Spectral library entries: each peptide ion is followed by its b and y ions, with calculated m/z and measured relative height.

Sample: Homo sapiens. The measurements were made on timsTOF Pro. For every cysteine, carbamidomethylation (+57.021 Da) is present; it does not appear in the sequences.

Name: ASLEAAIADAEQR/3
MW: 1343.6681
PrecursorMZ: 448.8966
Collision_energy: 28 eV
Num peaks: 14
272.160 2 b3+
303.178 35 y2+
401.203 15 b4+
432.220 17 y3+
472.240 31 b5+
503.257 64 y4+
543.277 27 b6+
618.284 67 y5+
656.361 20 b7+
689.321 100 y6+
802.405 13 y7+
873.442 21 y8+
944.480 31 y9+
1073.522 13 y10+

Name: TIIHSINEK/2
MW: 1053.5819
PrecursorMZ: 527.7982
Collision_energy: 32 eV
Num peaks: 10
276.155 62 y2+
390.198 100 y3+
503.282 68 y4+
552.314 38 b5+
590.314 86 y5+
665.398 55 b6+
727.373 48 y6+
779.441 55 b7+
840.457 100 y7+
953.541 49 y8+

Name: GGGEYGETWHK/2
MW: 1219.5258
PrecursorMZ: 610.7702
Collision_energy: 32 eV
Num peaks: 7
284.172 56 y2+
650.242 79 b7+
700.341 34 y5+
757.363 100 y6+
920.426 34 y7+
1049.469 29 y8+
1106.490 41 y9+

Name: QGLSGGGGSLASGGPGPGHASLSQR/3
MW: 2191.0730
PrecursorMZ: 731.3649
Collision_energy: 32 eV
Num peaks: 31
299.171 52 b3+
303.178 40 y2+
386.203 24 b4+
390.210 49 y3+
428.225 80 y8++
443.225 68 b5+
476.752 75 y9++
553.789 49 y11++
557.268 24 b7+
590.326 45 y5+
654.326 100 y14++
661.363 71 y6+
689.845 48 y15++
746.387 63 y16++
766.366 11 b19++
789.903 87 y17++
798.422 49 y7+
814.405 25 b10+
818.414 40 y18++
846.924 74 y19++
855.443 10 y8+
875.435 60 y20++
903.946 70 y21++
947.462 62 y22++
952.496 39 y9+
1004.004 54 y23++
1032.515 51 y24++
1086.517 43 b14+
1106.570 18 y11+
1220.613 71 y13+
1307.645 34 y14+

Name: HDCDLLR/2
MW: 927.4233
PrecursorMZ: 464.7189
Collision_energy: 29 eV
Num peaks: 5
401.287 85 y3+
516.314 13 y4+
676.345 90 y5+
754.319 74 b6+
791.372 100 y6+

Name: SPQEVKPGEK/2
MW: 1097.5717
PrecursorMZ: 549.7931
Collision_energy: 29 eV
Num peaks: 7
430.230 97 y4+
442.193 76 b4+
541.262 100 b5+
558.325 24 y5+
657.393 79 y6+
786.436 79 y7+
914.494 74 y8+

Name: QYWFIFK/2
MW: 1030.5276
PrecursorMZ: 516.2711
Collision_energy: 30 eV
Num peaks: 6
294.181 24 y2+
407.265 100 y3+
554.334 68 y4+
625.277 68 b4+
740.413 43 y5+
903.476 69 y6+

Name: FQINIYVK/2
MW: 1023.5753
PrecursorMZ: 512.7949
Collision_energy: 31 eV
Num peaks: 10
276.134 25 b2+
389.218 28 b3+
409.245 100 y3+
503.261 35 b4+
522.329 37 y4+
616.345 9 b5+
636.372 48 y5+
749.456 61 y6+
779.409 15 b6+
877.514 31 y7+

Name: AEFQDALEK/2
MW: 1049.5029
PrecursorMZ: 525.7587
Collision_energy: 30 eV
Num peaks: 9
276.155 29 y2+
389.239 21 y3+
460.277 22 y4+
575.304 58 y5+
591.241 24 b5+
662.278 15 b6+
703.362 100 y6+
850.430 65 y7+
979.473 23 y8+

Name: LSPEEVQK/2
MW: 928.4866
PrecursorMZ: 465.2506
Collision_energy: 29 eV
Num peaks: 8
201.123 32 b2+
275.171 17 y2+
298.176 23 b3+
374.240 39 y3+
427.219 24 b4+
503.282 51 y4+
632.325 23 y5+
816.410 100 y7+

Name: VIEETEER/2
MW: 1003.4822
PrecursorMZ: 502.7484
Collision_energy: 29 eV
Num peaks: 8
304.162 5 y2+
342.202 5 b3+
433.204 10 y3+
471.245 3 b4+
534.252 2 y4+
663.294 45 y5+
792.337 100 y6+
905.421 25 y7+